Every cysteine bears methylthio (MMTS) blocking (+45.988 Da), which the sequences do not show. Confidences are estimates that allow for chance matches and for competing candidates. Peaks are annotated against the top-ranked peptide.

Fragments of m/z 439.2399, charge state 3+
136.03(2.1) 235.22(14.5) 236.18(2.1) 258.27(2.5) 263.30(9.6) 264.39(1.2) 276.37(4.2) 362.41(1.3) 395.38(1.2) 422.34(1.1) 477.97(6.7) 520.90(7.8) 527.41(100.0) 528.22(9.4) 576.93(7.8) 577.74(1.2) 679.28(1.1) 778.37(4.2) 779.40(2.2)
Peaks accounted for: y2 = 276.37 | y7^2+ = 477.97 | y8^2+ = 527.41 | b2 = 263.30 | b3 = 362.41 | b8^2+ = 520.90 | y2-18 = 258.27 | a2 = 235.22
Assignment: YVVFFIRDEK
Estimated probability: 90%
Chemical formula: C64H94N14O16
Calculated mass: 1314.6972 Da
Mass error: +0.5 ppm
Intensity explained: 81%
Backbone bonds with an ion: 3 of 9
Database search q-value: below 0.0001
Protein: ADF-H domain-containing protein (BEMITA_LOCUS1067, A0A9P0G1H1)
Species: Bemisia tabaci
Residues whose order the peaks leave open: Y1-V2, F4-D8, E9-K10

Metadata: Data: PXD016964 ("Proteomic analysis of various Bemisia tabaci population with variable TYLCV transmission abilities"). The biological source of the sample is Bemisia tabaci. Sample details: material: whole adult insects; medium: cotton seedlings. Proteins were cut into peptides with trypsin. MS used: LTQ Orbitrap Velos. Fragment masses are of low resolution, good to about 0.5 m/z.